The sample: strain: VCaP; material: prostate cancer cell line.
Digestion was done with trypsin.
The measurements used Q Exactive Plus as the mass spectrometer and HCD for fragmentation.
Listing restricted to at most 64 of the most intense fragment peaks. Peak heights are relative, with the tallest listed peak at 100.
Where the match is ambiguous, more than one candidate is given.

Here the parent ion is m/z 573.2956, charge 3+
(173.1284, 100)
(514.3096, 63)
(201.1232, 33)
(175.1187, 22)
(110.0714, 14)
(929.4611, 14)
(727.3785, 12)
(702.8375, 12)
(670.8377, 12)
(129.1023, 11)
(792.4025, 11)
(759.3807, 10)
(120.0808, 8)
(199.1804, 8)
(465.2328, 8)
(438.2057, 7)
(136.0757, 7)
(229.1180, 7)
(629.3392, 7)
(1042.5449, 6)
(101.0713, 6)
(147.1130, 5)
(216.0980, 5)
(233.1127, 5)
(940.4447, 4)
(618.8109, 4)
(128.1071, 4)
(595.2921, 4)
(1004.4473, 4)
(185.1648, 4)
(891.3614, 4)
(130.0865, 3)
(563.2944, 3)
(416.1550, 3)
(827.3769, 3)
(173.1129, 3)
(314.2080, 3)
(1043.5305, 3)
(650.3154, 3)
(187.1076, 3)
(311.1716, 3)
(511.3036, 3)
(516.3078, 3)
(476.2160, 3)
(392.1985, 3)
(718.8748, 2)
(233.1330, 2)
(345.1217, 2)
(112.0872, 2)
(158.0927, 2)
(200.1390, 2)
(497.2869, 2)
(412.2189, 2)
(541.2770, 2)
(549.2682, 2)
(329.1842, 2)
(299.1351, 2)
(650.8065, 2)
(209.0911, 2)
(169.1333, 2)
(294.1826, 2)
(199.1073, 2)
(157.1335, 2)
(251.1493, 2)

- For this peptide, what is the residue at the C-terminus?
  Arginine, i.e. R.

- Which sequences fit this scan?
  SLLSQM[Oxidation]LHYDPNKR [high]

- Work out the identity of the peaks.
  175.1187 = y(1) +R | 514.3096 = y(4) +PNK | 629.3392 = y(5) +D | 792.4025 = y(6) +Y | 929.4611 = y(7) +H | 465.2328 = y(7)^2+ | 1042.5449 = y(8) +L | 595.2921 = y(9)^2+ +M[Oxidation] | 702.8375 = y(11)^2+ +SQ | 759.3807 = y(12)^2+ +L | 201.1232 = b(2) +SL | 314.2080 = b(3) +L | 158.0927 = y(1)-NH3 | 497.2869 = y(4)-NH3 | 563.2944 = y(9)-CH4SO^2+ | 650.3154 = y(10)-H2O^2+ | 650.8065 = y(10)-NH3^2+ | 670.8377 = y(11)-CH4SO^2+ | 727.3785 = y(12)-CH4SO^2+ | 173.1284 = a(2) | 216.0980 = int SQ | 251.1493 = int LH | 311.1716 = int LSQ-H2O | 329.1842 = int LSQ | 416.1550 = int HYD | 476.2160 = int LSQM[Oxidation] | 101.0713 = immonium Q | 110.0714 = immonium H | 112.0872 = immonium R-NH3 | 136.0757 = immonium Y

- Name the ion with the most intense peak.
  The signal at m/z 173.1284 is annotated a(2): the first 2 residues (SL), charge 1+, minus CO.

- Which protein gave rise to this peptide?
  Cyclin-dependent kinase 2 (CDK2, P24941), residues 261 to 274.

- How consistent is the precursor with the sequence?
  m/z calculated: 573.2945. Resulting error: +1.9 ppm.